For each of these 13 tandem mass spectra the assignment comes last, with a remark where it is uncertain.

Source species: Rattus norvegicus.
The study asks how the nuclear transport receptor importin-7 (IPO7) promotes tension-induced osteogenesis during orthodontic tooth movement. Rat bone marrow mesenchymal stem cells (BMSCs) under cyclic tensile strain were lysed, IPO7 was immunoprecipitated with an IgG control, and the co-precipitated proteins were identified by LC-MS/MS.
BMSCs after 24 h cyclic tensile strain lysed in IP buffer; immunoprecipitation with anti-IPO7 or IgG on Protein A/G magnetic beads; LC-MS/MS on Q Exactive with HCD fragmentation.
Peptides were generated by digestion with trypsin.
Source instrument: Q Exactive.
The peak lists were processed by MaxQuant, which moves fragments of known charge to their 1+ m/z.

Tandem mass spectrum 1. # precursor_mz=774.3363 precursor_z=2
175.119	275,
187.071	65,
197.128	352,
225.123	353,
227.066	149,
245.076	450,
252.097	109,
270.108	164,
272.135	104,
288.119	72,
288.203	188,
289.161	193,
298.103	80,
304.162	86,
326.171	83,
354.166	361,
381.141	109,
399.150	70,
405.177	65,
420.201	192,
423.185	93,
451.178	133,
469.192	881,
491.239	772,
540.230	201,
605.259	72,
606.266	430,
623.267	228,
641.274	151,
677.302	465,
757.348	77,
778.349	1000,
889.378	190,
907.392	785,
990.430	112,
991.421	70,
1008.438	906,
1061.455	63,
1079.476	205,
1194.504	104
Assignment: E(-h2o)LEDATETADAMNR (prob. 45%) / ELE(-h2o)DATETADAMNR (prob. 35%) / ELED(-h2o)ATETADAMNR (prob. 10%)
Positional isomers that this scan does not fully resolve.
Peak identities (first sequence): 175.119: y1, 187.071: int DA, 197.128: a2, 225.123: b2, 227.066: int ED-H2O, 245.076: int ED, 270.108: int DAT-H2O, 272.135: y2-NH3, 288.119: int DAT, 289.161: y2, 326.171: a3, 354.166: b3, 420.201: y3, 451.178: b4-H2O, 469.192: b4, 491.239: y4, 540.230: b5, 606.266: y5, 623.267: b6-H2O, 641.274: b6, 677.302: y6, 778.349: y7, 889.378: y8-H2O, 907.392: y8, 990.430: y9-H2O, 991.421: y9-NH3, 1008.438: y9, 1079.476: y10, 1194.504: y11

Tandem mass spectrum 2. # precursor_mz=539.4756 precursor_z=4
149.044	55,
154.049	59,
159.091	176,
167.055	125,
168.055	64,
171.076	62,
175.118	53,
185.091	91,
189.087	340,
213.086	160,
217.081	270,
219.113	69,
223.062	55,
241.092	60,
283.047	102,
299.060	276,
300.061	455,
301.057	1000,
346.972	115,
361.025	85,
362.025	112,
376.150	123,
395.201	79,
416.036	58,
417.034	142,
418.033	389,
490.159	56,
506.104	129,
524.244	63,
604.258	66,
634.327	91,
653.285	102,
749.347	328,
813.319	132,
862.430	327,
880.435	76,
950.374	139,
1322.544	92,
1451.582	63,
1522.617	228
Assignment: (+26)-EGYAWAEDKEHC(cam)EEYGR (prob. 90%)
Peak identities: 159.091: Imm-W, 175.118: y1, 185.091: a2, 213.086: b2, 376.150: b3, 395.201: y3, 524.244: y4, 604.258: y9++, 653.285: y5, 813.319: y6, 950.374: y7, 1322.544: y10, 1451.582: y11, 1522.617: y12

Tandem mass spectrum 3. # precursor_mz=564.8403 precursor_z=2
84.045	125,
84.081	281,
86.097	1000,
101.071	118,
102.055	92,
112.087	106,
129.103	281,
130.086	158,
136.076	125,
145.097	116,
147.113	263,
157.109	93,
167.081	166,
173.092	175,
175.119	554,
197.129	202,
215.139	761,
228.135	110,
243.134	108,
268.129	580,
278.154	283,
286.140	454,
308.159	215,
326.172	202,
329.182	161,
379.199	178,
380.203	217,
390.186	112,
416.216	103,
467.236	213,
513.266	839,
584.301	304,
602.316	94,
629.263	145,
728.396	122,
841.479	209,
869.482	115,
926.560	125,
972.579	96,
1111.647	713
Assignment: REEVITLIR (prob. 75%) / none of these (prob. 25%)
Peak identities: 84.045: Imm-E-H2O, 86.097: Imm-L/I, 102.055: Imm-E, 112.087: Imm-R-NH3, 157.109: y1-H2O, 175.119: y1, 728.396: b6, 841.479: b7, 972.579: y8

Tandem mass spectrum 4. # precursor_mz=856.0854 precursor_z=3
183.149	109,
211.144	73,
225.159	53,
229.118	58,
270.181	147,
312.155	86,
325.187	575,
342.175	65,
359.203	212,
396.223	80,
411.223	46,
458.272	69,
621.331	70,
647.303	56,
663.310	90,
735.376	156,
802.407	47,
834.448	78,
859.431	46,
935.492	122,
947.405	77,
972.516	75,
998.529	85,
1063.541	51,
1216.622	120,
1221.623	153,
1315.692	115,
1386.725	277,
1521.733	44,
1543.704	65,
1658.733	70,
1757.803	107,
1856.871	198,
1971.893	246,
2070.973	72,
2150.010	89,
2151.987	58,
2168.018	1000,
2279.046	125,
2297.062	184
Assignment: GLVEPVDVVDNADGTQTVNYVPSR + a sodium ion in place of a proton (+21.982 Da) (site open) (prob. 90%)
Peak identities: 229.118: int VE, 270.181: b3, 312.155: int PVD, 342.175: y3-NH3, 359.203: y3, 411.223: int PVDV, 458.272: y4, 621.331: y5, 647.303: int PVDVVD(na), 735.376: y6, 834.448: y7, 935.492: y8, 1063.541: y9, 1221.623: y11, 1521.733: y14, 1658.733: y15, 1757.803: y16, 1856.871: y17, 1971.893: y18, 2070.973: y19, 2150.010: y20-H2O, 2168.018: y20, 2279.046: y21-H2O, 2297.062: y21

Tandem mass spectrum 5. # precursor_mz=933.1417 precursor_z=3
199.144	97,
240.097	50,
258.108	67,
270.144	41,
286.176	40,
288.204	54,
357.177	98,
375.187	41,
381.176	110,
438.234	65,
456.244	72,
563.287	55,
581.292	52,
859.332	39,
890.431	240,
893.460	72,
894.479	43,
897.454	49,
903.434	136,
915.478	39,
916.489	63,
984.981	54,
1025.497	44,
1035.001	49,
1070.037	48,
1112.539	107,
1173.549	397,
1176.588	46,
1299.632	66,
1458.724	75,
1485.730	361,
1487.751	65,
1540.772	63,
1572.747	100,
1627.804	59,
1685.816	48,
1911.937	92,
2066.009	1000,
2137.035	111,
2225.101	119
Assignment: VVSSTVSAPGPELSPSKPADGSQGGELSR with an M+1 precursor (prob. 90%)
Peak identities: 199.144: b2, 286.176: b3, 357.177: int GGEL, 375.187: int VSST, 381.176: int PGPE, 456.244: b5-H2O, 581.292: int PGPELS, 890.431: y9, 984.981: y20++, 1112.539: y23++, 1173.549: y12, 1299.632: y27++, 1485.730: y15, 1572.747: y16, 1911.937: y19, 2066.009: y21, 2137.035: y22

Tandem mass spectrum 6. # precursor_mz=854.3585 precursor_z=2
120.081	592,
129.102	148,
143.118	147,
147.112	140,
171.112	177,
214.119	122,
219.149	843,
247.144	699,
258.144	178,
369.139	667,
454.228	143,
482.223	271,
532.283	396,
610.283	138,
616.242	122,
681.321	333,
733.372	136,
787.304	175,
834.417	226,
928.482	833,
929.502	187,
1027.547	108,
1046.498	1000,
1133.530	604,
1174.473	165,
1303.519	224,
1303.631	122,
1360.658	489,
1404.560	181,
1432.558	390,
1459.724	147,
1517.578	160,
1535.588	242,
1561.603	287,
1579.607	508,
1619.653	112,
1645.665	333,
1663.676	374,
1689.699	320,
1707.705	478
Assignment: VAEFTTNLMEEEEK plus a calcium ion in place of two protons (+37.947 Da), site not determined (prob. 30%) / none of these (prob. 70%)
Peak identities: 120.081: Imm-F, 129.102: y1-H2O, 143.118: a2, 147.112: y1, 171.112: b2, 258.144: y2-H2O, 1174.473: b10, 1303.519: b11, 1404.560: a12, 1432.558: b12, 1561.603: b13, 1707.705: p

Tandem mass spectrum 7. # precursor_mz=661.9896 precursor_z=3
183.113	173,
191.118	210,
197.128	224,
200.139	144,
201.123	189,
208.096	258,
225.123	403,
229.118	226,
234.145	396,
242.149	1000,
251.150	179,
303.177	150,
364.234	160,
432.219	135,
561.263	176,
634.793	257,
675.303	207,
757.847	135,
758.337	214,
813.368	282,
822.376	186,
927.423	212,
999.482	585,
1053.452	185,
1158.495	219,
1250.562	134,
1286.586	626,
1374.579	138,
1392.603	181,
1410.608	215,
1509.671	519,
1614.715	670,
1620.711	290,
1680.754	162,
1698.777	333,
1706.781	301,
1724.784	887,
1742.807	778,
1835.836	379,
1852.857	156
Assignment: none found

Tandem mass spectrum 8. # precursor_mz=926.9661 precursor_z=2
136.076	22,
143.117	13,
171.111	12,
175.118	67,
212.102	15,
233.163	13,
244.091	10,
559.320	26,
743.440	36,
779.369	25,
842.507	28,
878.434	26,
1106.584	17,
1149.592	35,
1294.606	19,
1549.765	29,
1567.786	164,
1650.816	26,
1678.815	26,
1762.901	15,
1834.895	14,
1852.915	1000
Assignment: GIDQC(cam)IPLFVEAALER with a sodium ion in place of a proton (+21.982 Da) (unlocalised) (prob. 40%) / EIQGHQPRIDDIFER (prob. 5%) / none of these (prob. 55%)
The evidence is split between these peptides.
Peak identities (first sequence): 143.117: a2, 171.111: b2, 175.118: y1, 559.320: y5, 1294.606: b11, 1549.765: b14, 1650.816: a15, 1678.815: b15, 1852.915: p

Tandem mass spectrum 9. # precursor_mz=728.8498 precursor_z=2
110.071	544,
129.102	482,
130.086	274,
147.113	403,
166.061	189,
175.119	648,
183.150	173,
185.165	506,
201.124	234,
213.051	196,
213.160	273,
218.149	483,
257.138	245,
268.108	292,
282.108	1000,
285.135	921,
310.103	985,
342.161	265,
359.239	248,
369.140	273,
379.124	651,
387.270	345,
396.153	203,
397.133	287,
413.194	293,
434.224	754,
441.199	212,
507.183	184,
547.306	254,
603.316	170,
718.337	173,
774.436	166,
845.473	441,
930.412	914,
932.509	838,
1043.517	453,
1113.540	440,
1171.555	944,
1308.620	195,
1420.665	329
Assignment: FHGALPDDEDALR with an M+1 precursor (prob. 99%)
Peak identities: 110.071: Imm-H, 175.119: y1, 257.138: a2, 285.135: b2, 342.161: b3, 359.239: y3, 413.194: b4, 441.199: int LPDD, 603.316: y5, 718.337: y6, 930.412: y8, 1043.517: y9, 1171.555: y11, 1308.620: y12

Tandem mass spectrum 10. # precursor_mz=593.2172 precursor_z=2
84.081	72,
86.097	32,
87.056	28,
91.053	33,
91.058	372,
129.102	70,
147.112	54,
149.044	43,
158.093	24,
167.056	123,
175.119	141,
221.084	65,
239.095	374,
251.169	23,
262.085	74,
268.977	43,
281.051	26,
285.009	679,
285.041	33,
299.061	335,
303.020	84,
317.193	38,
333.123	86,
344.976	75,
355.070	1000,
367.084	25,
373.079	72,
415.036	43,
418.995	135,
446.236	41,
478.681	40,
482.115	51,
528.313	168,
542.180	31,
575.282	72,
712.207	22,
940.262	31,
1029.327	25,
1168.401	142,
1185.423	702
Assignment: NDDDEEEAAR, carrying a sodium ion in place of a proton (+21.982 Da) at an undetermined site (prob. 40%) / none of these (prob. 60%)
Peak identities: 87.056: a1, 158.093: y1-NH3, 175.119: y1, 317.193: y3, 367.084: b3, 446.236: y4, 482.115: b4, 575.282: y5, 940.262: b8, 1185.423: p

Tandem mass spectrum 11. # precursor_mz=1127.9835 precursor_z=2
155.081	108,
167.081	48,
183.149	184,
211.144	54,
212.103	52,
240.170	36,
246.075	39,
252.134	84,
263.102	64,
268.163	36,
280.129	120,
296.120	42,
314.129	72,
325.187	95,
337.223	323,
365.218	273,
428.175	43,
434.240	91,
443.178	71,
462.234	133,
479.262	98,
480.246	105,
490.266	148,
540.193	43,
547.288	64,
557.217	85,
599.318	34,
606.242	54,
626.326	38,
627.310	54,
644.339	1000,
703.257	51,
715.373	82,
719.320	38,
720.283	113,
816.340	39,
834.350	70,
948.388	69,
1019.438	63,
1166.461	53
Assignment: NPTDEYLDAM(ox)MNEAPGPINF (prob. 90%) / NPTDEYLDAMM(ox)NEAPGPINF (prob. 5%)
Positional isomers that this scan does not fully resolve.
Peak identities (first sequence): 155.081: int PG, 183.149: int PI-CO, 211.144: int PI, 212.103: b2, 252.134: int PGP, 263.102: y2-NH3, 268.163: int GPI, 280.129: y2, 296.120: b3-NH3, 325.187: int PIN, 365.218: int PGPI, 428.175: b4, 443.178: int PTDE, 479.262: int PGPIN, 490.266: y4, 540.193: b5-NH3, 547.288: y5, 557.217: b5, 606.242: int PTDEY, 627.310: y6-NH3, 644.339: y6, 703.257: b6-NH3, 715.373: y7, 719.320: int PTDEYL, 720.283: b6, 816.340: b7-NH3, 948.388: b8, 1019.438: b9, 1166.461: b10

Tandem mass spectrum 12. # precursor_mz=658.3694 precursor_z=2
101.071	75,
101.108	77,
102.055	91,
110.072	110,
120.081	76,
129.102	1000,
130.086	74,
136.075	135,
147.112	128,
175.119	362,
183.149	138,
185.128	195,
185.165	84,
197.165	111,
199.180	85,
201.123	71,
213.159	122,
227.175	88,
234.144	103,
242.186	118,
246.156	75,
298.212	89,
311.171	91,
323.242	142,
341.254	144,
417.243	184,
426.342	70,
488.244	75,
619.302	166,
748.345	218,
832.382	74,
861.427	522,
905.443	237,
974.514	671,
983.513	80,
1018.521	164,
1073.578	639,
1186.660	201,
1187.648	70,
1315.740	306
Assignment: LAILGIHNEVSK with a sodium ion in place of a proton (+21.982 Da); the site is not settled (prob. 90%)
Peak identities: 101.108: Imm-K, 110.072: Imm-H, 129.102: y1-H2O, 130.086: y1-NH3, 147.112: y1, 185.128: b2, 234.144: y2, 298.212: b3, 905.443: y8, 983.513: b9, 1018.521: y9

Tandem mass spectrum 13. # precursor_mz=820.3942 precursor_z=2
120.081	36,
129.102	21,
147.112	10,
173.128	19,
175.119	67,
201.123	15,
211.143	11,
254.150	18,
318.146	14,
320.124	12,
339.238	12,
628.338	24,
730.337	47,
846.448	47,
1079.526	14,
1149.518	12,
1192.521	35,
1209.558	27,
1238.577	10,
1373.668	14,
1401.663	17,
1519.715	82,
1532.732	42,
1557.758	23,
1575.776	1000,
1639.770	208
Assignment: IM(ox)GIPEDEQMGLLR and a sodium ion in place of a proton (+21.982 Da), position not fixed by the fragments (prob. 40%) / none of these (prob. 60%)
Peak identities: 175.119: y1, 254.150: b3-CH4SO, 318.146: b3, 730.337: b7-CH4SO, 846.448: y7, 1192.521: y10-NH3, 1209.558: y10, 1401.663: b13-CH4SO, 1639.770: p